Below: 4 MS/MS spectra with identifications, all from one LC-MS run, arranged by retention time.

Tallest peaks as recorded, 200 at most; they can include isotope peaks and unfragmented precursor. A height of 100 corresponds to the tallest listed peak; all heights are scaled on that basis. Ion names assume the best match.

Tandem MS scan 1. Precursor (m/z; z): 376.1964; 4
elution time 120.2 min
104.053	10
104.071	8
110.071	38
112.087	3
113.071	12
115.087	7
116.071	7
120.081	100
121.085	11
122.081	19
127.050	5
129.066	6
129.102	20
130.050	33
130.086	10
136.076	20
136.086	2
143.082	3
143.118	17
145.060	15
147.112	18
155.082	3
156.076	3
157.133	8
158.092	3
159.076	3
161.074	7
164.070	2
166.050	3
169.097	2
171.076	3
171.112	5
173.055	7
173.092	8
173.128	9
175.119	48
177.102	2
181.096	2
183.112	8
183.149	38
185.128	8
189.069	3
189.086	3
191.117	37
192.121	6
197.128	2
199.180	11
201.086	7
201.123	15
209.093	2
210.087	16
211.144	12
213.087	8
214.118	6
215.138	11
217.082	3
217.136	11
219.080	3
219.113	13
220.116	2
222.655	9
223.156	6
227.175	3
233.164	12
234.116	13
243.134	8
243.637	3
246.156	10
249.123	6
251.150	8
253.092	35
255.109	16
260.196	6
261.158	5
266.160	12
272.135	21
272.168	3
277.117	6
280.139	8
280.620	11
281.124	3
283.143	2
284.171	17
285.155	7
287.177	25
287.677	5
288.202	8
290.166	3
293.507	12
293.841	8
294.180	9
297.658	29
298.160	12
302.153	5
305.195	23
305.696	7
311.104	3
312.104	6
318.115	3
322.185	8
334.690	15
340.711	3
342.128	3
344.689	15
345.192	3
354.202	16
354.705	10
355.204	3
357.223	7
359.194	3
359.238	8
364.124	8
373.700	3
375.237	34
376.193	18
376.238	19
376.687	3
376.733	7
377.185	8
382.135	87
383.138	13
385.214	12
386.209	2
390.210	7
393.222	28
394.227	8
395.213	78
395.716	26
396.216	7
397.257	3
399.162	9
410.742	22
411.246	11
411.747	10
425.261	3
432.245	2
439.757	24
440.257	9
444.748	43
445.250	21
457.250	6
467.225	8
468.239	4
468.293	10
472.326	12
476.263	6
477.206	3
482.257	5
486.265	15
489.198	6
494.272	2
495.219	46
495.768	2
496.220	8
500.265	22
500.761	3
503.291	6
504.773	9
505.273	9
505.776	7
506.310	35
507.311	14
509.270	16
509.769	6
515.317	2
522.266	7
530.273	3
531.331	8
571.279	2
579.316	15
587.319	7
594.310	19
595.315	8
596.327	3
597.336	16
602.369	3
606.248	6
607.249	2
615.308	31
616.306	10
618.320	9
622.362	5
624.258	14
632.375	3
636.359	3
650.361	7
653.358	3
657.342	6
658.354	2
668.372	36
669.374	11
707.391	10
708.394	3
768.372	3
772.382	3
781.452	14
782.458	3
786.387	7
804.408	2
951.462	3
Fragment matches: 110.071 (imm. H); 127.050 (b2²⁺); 129.102 (y1-H2O); 130.086 (y1-NH3); 147.112 (y1); 253.092 (b2); 261.158 (y7³⁺); 266.160 (y2-H2O); 284.171 (y2); 290.166 (y5-H2O²⁺); 293.507 (y8³⁺); 293.841 (y8³⁺ 13C); 322.185 (internal ALH); 334.690 (y6²⁺); 364.124 (b3-H2O); 376.193 (p⁴⁺); 382.135 (b3); 383.138 (b3 13C); 397.257 (y3); 439.757 (y8²⁺); 440.257 (y8²⁺ 13C); 467.225 (a4); 468.293 (y4); 477.206 (b4-H2O); 482.257 (internal PLAEA); 495.219 (b4); 495.768 (y9-NH3²⁺); 496.220 (b4 13C); 597.336 (y5); 606.248 (b5-H2O); 607.249 (b5-H2O 13C); 624.258 (b5); 650.361 (y6-H2O); 668.372 (y6); 669.374 (y6 13C); 781.452 (y7); 782.458 (y7 13C)
Shortlist:
#1 DHEIEPLAEALHK: very strong, 99%
Modified residues: none
Mass error: -0.5 ppm
Matched intensity: 25%
Order not shown by the fragments: D1-H2

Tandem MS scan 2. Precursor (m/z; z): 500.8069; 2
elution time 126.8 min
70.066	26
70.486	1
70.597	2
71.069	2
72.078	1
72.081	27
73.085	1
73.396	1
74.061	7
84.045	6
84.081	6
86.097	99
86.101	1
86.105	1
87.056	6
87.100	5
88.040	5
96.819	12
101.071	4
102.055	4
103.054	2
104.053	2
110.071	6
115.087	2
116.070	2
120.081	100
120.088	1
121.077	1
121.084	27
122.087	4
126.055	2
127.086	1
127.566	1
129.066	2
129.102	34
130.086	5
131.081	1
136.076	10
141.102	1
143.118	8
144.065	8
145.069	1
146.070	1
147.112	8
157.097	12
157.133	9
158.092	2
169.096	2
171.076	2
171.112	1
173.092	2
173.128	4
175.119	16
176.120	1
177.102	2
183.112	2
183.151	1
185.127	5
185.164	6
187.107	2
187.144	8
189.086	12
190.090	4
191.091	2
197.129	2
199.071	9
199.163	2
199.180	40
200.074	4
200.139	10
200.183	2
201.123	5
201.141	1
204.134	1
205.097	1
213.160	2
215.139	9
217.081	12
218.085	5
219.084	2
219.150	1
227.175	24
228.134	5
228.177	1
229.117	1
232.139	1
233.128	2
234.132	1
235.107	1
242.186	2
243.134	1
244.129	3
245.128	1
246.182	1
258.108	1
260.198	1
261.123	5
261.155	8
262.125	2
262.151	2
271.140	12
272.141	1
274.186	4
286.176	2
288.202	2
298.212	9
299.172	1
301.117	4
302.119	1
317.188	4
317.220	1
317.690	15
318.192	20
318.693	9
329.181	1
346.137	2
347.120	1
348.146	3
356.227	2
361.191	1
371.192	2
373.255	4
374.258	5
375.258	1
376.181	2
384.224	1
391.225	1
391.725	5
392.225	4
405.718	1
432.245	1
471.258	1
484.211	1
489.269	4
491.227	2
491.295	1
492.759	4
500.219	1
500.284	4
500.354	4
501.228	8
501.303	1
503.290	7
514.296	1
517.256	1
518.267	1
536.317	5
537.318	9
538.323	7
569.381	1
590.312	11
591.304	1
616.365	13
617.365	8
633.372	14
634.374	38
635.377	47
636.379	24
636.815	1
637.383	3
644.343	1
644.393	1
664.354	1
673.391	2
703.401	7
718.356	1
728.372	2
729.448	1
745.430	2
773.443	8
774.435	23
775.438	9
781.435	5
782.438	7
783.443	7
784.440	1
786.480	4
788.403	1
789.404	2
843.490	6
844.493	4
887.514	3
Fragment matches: 74.061 (imm. T); 84.081 (imm. K-NH3); 86.097 (imm. L/I); 87.056 (imm. N); 88.040 (imm. D); 129.102 (y1-H2O); 130.086 (y1-NH3); 147.112 (y1); 199.180 (a2); 200.183 (a2 13C); 227.175 (b2); 228.177 (b2 13C); 244.129 (y2-NH3); 261.155 (y2); 286.176 (internal AIT); 298.212 (b3); 376.181 (y3); 471.258 (y4-H2O); 489.269 (y4); 590.312 (y5); 703.401 (y6); 774.435 (y7); 775.438 (y7 13C); 887.514 (y8)
Shortlist:
#1 LLAITLDNK: very strong, 99%
Modified residues: none
Mass error: +2.8 ppm
Matched intensity: 28%
Order not shown by the fragments: none

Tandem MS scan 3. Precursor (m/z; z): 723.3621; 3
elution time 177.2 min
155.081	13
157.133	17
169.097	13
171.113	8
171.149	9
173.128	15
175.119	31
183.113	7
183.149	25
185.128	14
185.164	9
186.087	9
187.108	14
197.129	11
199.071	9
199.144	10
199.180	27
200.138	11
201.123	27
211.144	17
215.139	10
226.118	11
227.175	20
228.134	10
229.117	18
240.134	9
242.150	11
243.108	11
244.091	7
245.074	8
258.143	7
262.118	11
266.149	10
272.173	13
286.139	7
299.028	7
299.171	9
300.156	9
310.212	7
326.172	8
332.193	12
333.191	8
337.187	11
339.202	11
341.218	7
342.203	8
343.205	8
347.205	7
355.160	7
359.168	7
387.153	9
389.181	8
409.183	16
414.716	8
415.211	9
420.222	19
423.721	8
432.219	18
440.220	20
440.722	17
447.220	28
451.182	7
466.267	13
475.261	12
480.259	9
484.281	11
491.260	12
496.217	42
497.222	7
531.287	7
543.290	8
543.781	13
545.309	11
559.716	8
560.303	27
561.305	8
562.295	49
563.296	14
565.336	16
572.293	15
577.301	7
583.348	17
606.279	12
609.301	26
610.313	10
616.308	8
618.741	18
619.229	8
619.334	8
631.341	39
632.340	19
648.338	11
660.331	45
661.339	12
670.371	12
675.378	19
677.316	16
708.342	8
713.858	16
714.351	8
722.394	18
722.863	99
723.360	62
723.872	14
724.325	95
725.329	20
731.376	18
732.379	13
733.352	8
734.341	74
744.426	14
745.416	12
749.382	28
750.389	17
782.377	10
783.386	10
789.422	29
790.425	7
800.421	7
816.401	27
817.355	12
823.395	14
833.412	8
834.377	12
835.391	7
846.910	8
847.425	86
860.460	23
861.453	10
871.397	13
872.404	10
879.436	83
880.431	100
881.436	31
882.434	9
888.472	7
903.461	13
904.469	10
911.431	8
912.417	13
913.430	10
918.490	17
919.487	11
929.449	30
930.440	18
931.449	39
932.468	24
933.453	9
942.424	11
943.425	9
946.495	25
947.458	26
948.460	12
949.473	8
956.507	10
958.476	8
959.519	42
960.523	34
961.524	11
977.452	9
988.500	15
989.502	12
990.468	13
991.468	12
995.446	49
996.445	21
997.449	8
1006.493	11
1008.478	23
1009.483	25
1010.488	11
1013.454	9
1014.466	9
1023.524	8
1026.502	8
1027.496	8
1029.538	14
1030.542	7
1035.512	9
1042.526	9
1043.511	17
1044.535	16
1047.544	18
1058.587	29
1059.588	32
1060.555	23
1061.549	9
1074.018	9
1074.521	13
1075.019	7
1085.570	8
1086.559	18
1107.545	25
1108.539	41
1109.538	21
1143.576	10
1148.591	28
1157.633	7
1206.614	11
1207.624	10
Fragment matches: 175.119 (y1); 240.134 (internal GSI-H2O); 258.143 (internal GSI); 262.118 (b2); 286.139 (internal LDG); 342.203 (internal LLD); 387.153 (internal DGVD); 409.183 (y3); 432.219 (y4-CH4SO); 496.217 (y4); 497.222 (y4 13C); 545.309 (y5-CH4SO); 609.301 (y5); 660.331 (y6-CH4SO); 661.339 (y6-CH4SO 13C); 723.360 (p³⁺); 731.376 (y14-NH3²⁺); 817.355 (b8-NH3); 823.395 (y7); 834.377 (b8); 880.431 (y8); 881.436 (y8 13C); 882.434 (y8 13C2); 903.461 (y17²⁺); 929.449 (b9-H2O); 930.440 (b9-NH3); 931.449 (y9-CH4SO); 947.458 (b9); 948.460 (b9 13C); 977.452 (y9-H2O); 995.446 (y9); 996.445 (y9 13C); 997.449 (y9 13C2); 1042.526 (b10-H2O); 1043.511 (b10-NH3); 1044.535 (y10-CH4SO); 1060.555 (b10); 1061.549 (b10 13C); 1108.539 (y10); 1109.538 (y10 13C)
Shortlist:
#1 FNTAQQGSILLDGVDISSM[+15.9949]R: very strong, 99%
Modified residues: oxidation on M19
Mass error: +3.0 ppm
Matched intensity: 26%
Order not shown by the fragments: F1-N2, A4-S8, V14-D15, S18-M19

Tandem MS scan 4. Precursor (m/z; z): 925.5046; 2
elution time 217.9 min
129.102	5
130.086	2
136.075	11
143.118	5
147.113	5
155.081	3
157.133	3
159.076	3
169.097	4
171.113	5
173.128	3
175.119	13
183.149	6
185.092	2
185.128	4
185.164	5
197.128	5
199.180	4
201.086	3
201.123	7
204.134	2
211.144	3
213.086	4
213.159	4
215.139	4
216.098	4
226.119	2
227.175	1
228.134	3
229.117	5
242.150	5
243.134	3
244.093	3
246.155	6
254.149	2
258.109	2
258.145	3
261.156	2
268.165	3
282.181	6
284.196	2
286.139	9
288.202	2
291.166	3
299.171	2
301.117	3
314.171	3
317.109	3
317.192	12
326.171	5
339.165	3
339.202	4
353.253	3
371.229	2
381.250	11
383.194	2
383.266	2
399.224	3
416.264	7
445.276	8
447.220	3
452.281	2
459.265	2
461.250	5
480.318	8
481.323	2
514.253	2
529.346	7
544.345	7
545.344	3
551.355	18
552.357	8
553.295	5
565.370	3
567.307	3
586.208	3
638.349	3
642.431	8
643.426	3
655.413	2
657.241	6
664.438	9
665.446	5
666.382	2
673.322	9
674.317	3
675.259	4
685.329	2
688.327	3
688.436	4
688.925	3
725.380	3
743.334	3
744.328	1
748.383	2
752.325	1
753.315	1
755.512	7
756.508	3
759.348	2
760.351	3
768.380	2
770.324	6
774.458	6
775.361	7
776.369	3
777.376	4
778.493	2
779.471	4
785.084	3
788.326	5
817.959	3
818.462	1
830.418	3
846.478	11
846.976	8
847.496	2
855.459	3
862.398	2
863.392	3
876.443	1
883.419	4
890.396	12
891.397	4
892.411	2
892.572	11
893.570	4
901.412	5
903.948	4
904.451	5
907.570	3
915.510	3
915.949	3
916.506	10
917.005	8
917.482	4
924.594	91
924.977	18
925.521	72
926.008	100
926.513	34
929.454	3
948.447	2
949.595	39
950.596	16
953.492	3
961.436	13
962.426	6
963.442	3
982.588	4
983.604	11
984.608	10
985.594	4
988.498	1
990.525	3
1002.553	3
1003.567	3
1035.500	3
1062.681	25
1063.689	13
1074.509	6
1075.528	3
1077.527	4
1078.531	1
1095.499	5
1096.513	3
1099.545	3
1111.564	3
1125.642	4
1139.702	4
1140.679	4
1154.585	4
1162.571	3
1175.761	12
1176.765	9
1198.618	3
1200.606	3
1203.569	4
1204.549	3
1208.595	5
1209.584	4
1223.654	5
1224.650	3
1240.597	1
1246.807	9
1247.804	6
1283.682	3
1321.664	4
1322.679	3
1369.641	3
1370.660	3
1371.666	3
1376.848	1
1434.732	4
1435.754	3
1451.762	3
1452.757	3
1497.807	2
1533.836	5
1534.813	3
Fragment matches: 159.076 (b2); 175.119 (y1); 216.098 (b3); 242.150 (internal VAA); 246.155 (y2); 284.196 (internal LLG); 314.171 (internal EAL); 317.109 (internal GSGD); 317.192 (y3); 416.264 (y4); 529.346 (y5); 586.208 (b7-H2O); 642.431 (y6); 657.241 (b8-H2O); 675.259 (b8); 688.436 (y13²⁺); 755.512 (y7); 760.351 (a9); 770.324 (b9-H2O); 774.458 (y15²⁺); 788.326 (b9); 817.959 (y16²⁺); 818.462 (y16²⁺ 13C); 846.478 (y17²⁺); 846.976 (y17²⁺ 13C); 883.419 (b10-H2O); 892.572 (y8); 893.570 (y8 13C); 901.412 (b10); 916.506 (p-H2O²⁺); 917.005 (p-H2O²⁺ 13C); 949.595 (y9); 950.596 (y9 13C); 1062.681 (y10); 1063.689 (y10 13C); 1095.499 (b12); 1175.761 (y11); 1176.765 (y11 13C); 1208.595 (b13); 1246.807 (y12); 1247.804 (y12 13C); 1321.664 (b14); 1322.679 (b14 13C); 1434.732 (b15); 1533.836 (b16)
Shortlist:
#1 SAGSGDEALLGHLLLVAAR: strong, 90%
Modified residues: none
Mass error: -6.0 ppm
Matched intensity: 28%
Order not shown by the fragments: S1-A2, G5-D6

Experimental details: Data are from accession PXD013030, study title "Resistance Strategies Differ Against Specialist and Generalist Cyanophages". Sample conditions: organism: Synechococcus; treatment: cyanophage infection. Digestion: trypsin. MS instrument: Q Exactive | fragmentation: HCD.